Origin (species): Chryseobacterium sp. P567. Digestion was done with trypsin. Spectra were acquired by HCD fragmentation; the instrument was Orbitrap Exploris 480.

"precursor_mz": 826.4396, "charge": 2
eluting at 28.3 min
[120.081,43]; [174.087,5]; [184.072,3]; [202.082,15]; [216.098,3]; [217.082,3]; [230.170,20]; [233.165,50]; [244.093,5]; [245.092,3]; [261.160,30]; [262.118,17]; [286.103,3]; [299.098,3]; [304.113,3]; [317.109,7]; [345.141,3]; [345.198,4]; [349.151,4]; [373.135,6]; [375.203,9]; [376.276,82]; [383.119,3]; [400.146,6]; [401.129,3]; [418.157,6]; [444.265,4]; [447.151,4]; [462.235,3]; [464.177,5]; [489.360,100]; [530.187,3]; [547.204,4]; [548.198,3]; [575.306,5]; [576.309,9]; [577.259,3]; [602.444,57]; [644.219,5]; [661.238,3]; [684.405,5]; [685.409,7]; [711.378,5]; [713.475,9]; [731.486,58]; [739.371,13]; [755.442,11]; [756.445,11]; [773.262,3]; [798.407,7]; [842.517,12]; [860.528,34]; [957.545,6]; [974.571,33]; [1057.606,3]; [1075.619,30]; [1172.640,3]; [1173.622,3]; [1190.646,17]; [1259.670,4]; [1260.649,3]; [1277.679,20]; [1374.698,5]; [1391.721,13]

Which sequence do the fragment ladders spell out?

The precursor has m/z 826.4396 and charge 2+, which gives a neutral mass of 1650.865 Da.

Starting from water plus a proton (19.018), the y series reads from the C-terminus:
y1 376.276: +357.258 = K(+229.16)
y2 489.360: +113.084 = L/I
y3 602.444: +113.084 = L/I
y4 731.486: +129.042 = E
y5 860.528: +129.042 = E
y6 974.571: +114.043 = N
y7 1075.619: +101.048 = T
y8 1190.646: +115.027 = D
y9 1277.679: +87.033 = S
y10 1391.721: +114.042 = N
Gap from the last y ion to MH+: 260.15 = a gap that fits F + L/I (order open)

b-ion series, N-terminus onward, starting at 1.007 (a proton):
b2 261.160: +260.153 = a gap that fits F + L/I (order open)
b3 375.203: +114.043 = N
b4 462.235: +87.032 = S
b5 577.259: +115.024 = D

The steps fix [gap 260.153]NSDTNEELLK(tmt), where a mass stands for residues that they leave open. I and L are not distinguished.

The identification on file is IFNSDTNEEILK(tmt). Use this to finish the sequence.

The gap of 260.153 is IF, calculated 260.152.
Calculated mass 1650.867 Da; observed 1650.865 Da.

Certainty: 99%
Identified fragments:
- 120.081: immonium F
- 174.087: internal-NS-CO
- 184.072: internal-NS-H2O
- 202.082: internal-NS
- 216.098: internal-TN
- 217.082: internal-DT
- 230.170: intact tag
- 233.165: a2
- 244.093: internal-NE
- 261.160: b2
- 262.118: internal-FN
- 286.103: internal-SDT-H2O
- 299.098: internal-NSD-H2O
- 304.113: internal-SDT
- 317.109: internal-NSD
- 345.141: internal-TNE
- 349.151: internal-FNS
- 373.135: internal-NEE
- 375.203: b3
- 376.276: y1
- 418.157: internal-NSDT
- 462.235: b4
- 464.177: internal-FNSD
- 489.360: y2
- 577.259: b5
- 602.444: y3
- 713.475: y4-H2O
- 731.486: y4
- 842.517: y5-H2O
- 860.528: y5
- 957.545: y6-NH3
- 974.571: y6
- 1057.606: y7-H2O
- 1075.619: y7
- 1172.640: y8-H2O
- 1173.622: y8-NH3
- 1190.646: y8
- 1259.670: y9-H2O
- 1260.649: y9-NH3
- 1277.679: y9
- 1374.698: y10-NH3
- 1391.721: y10